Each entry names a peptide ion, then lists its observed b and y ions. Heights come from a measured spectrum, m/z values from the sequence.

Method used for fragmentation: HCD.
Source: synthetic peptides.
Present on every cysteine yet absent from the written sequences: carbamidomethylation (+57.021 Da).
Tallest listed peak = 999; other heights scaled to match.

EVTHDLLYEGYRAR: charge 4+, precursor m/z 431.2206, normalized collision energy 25
(175.12 | 13)(y1) (201.63 | 2)(y3(2+)) (229.12 | 8)(b2) (246.16 | 5)(y2) (305.49 | 41)(y7(3+)) (311.67 | 105)(y5(2+)) (343.18 | 20)(y8(3+)) (376.20 | 217)(y6(2+)) (457.73 | 999)(y7(2+)) (464.91 | 49)(y11(3+))
(467.22 | 4)(b4) (492.91 | 7)(b12(3+)) (498.59 | 137)(y12(3+)) (514.27 | 245)(y8(2+)) (531.61 | 12)(y13(3+)) (570.81 | 26)(y9(2+)) (582.25 | 6)(b5) (622.34 | 6)(y5) (628.33 | 62)(y10(2+)) (695.34 | 9)(b6)
(696.85 | 4)(y11(2+)) (747.38 | 3)(y12(2+)) (751.38 | 3)(y6)

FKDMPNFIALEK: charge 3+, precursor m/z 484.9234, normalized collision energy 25
(147.11 | 62)(y1) (230.64 | 18)(y4(2+)) (261.62 | 4)(b4(2+)) (276.16 | 91)(y2) (276.17 | 28)(b2) (287.18 | 60)(y5(2+)) (310.15 | 16)(b5(2+)) (360.72 | 45)(y6(2+)) (367.17 | 81)(b6(2+)) (389.24 | 113)(y3)
(391.20 | 22)(b3) (440.70 | 110)(b7(2+)) (460.28 | 999)(y4) (466.27 | 108)(y8(2+)) (497.25 | 13)(b8(2+)) (522.24 | 144)(b4) (531.79 | 4)(y9(2+)) (532.77 | 7)(b9(2+)) (573.36 | 431)(y5) (619.29 | 30)(b5)
(653.35 | 60)(y11(2+)) (720.43 | 218)(y6) (733.33 | 245)(b6) (834.47 | 59)(y7) (880.40 | 215)(b7) (931.52 | 21)(y8) (993.49 | 5)(b8) (1064.52 | 6)(b9)

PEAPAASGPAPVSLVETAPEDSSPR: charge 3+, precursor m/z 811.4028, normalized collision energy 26
(227.10 | 82)(b2) (272.17 | 20)(y2) (298.14 | 103)(b3) (394.18 | 160)(y7(2+)) (395.19 | 14)(b4) (429.70 | 36)(y8(2+)) (446.24 | 59)(y4) (466.23 | 22)(b5) (537.27 | 152)(b6) (561.26 | 37)(y5)
(624.30 | 110)(b7) (681.32 | 17)(b8) (690.31 | 18)(y6) (787.36 | 999)(y7) (849.41 | 250)(b10) (858.40 | 211)(y8) (959.44 | 259)(y9) (1045.53 | 91)(b12) (1088.49 | 273)(y10) (1132.56 | 94)(b13)
(1187.55 | 119)(y11) (1245.65 | 145)(b14) (1344.72 | 53)(b15) (1387.67 | 37)(y13)

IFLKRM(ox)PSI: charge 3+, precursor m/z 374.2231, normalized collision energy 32
(132.10 | 297)(y1) (219.13 | 141)(y2) (261.16 | 434)(b2) (316.19 | 320)(y3) (374.21 | 686)(y6(2+)) (430.75 | 599)(y7(2+)) (495.28 | 87)(b8(2+)) (504.29 | 769)(y8(2+)) (619.32 | 423)(y5) (747.42 | 999)(y6)
(860.50 | 155)(y7)

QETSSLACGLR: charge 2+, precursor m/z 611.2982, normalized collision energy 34
(175.12 | 256)(y1) (258.11 | 206)(b2) (288.20 | 46)(y2) (345.22 | 173)(y3) (359.16 | 42)(b3) (505.26 | 366)(y4) (576.29 | 867)(y5) (689.38 | 440)(y6) (776.41 | 591)(y7) (863.44 | 582)(y8)
(964.49 | 999)(y9) (1093.53 | 123)(y10)

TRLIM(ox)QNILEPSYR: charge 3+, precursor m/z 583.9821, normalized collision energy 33
(175.12 | 122)(y1) (186.12 | 3)(b3(2+)) (242.67 | 4)(b4(2+)) (258.16 | 54)(b2) (261.64 | 117)(y4(2+)) (316.18 | 78)(b5(2+)) (326.16 | 4)(y5(2+)) (338.18 | 37)(y2) (371.24 | 39)(b3) (380.21 | 48)(b6(2+))
(425.21 | 81)(y3) (437.23 | 199)(b7(2+)) (484.32 | 301)(b4) (493.78 | 145)(b8(2+)) (522.27 | 999)(y4) (631.36 | 244)(b5) (651.31 | 409)(y5) (759.42 | 109)(b6) (764.39 | 815)(y6) (873.46 | 314)(b7)
(877.48 | 101)(y7) (986.55 | 108)(b8) (991.52 | 28)(y8) (1099.63 | 13)(b9) (1119.58 | 6)(y9) (1228.67 | 12)(b10)

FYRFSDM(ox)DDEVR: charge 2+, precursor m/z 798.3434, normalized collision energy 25
(175.12 | 186)(y1) (274.19 | 791)(y2) (403.23 | 566)(y3) (467.24 | 141)(b3) (518.26 | 529)(y4) (643.28 | 49)(y10(2+)) (661.75 | 89)(b10(2+)) (701.34 | 53)(b5) (780.32 | 783)(y6) (816.37 | 999)(b6)
(982.38 | 49)(y8) (1078.43 | 382)(b8) (1129.45 | 276)(y9) (1193.46 | 367)(b9) (1322.50 | 457)(b10) (1421.57 | 134)(b11)

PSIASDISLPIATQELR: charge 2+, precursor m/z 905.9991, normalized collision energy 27
(175.12 | 27)(y1) (185.09 | 126)(b2) (288.20 | 40)(y2) (298.18 | 162)(b3) (369.21 | 188)(b4) (417.25 | 17)(y3) (464.27 | 5)(y8(2+)) (545.30 | 35)(y4) (571.27 | 299)(b6) (646.35 | 64)(y5)
(684.36 | 142)(b7) (717.39 | 93)(y6) (771.39 | 86)(b8) (830.47 | 22)(y7) (857.47 | 15)(y16(2+)) (884.47 | 78)(b9) (927.53 | 999)(y8) (981.53 | 5)(b10) (1040.61 | 147)(y9) (1094.61 | 13)(b11)
(1127.64 | 435)(y10) (1165.65 | 10)(b12) (1240.73 | 122)(y11) (1355.75 | 86)(y12) (1442.78 | 153)(y13) (1513.82 | 108)(y14) (1626.91 | 11)(y15) (1713.94 | 8)(y16)

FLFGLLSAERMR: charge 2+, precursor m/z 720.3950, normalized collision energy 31
(175.12 | 733)(y1) (261.16 | 785)(b2) (462.26 | 331)(y3) (465.25 | 223)(b4) (488.27 | 126)(y8(2+)) (516.78 | 162)(y9(2+)) (578.33 | 177)(b5) (590.32 | 999)(y10(2+)) (646.86 | 253)(y11(2+)) (662.34 | 144)(y5)
(749.37 | 290)(y6) (862.46 | 331)(y7) (1032.56 | 288)(y9) (1134.63 | 91)(b10) (1179.63 | 226)(y10) (1265.67 | 233)(b11)

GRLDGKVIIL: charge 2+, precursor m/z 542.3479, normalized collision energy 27
(132.10 | 23)(y1) (214.13 | 15)(b2) (245.19 | 368)(y2) (314.18 | 25)(b6(2+)) (358.27 | 46)(y3) (363.72 | 149)(b7(2+)) (420.26 | 882)(b8(2+)) (442.24 | 105)(b4) (476.80 | 999)(b9(2+)) (499.26 | 17)(b5)
(627.36 | 181)(b6) (642.45 | 23)(y6) (726.43 | 290)(b7) (839.51 | 576)(b8) (952.59 | 18)(b9)